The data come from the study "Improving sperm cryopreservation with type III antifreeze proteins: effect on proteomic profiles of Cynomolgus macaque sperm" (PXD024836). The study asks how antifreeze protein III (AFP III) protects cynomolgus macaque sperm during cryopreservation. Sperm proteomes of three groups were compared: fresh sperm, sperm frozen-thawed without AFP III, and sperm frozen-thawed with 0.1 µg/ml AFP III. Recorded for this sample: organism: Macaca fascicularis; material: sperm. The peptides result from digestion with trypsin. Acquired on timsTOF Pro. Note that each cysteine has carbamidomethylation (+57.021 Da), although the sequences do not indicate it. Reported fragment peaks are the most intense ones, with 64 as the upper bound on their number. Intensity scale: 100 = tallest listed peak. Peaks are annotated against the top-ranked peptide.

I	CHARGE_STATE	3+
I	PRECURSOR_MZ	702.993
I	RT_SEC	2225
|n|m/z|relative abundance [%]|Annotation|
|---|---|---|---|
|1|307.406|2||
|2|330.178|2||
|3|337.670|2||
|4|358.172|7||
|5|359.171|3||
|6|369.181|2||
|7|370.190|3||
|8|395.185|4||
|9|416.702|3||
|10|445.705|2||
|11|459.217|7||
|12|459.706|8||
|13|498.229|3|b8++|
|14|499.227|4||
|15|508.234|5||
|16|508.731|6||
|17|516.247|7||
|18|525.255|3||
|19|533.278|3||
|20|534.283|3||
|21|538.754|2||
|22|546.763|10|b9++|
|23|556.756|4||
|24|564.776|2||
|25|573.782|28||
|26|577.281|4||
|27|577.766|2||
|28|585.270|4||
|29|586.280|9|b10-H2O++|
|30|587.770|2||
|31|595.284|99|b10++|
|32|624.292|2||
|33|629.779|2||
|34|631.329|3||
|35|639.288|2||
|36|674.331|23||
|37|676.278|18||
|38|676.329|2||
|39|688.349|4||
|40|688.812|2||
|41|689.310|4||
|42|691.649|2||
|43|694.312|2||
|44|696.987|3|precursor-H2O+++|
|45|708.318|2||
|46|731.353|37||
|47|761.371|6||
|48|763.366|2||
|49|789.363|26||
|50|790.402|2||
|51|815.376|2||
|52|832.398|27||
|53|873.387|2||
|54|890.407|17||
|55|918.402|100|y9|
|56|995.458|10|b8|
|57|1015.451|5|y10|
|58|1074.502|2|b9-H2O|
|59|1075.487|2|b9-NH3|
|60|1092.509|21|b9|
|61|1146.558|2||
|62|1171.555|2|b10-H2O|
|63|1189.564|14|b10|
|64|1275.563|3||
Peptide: NFEMLGRFPPQEADAQGSL - 60%
Observed mass: 2105.957 Da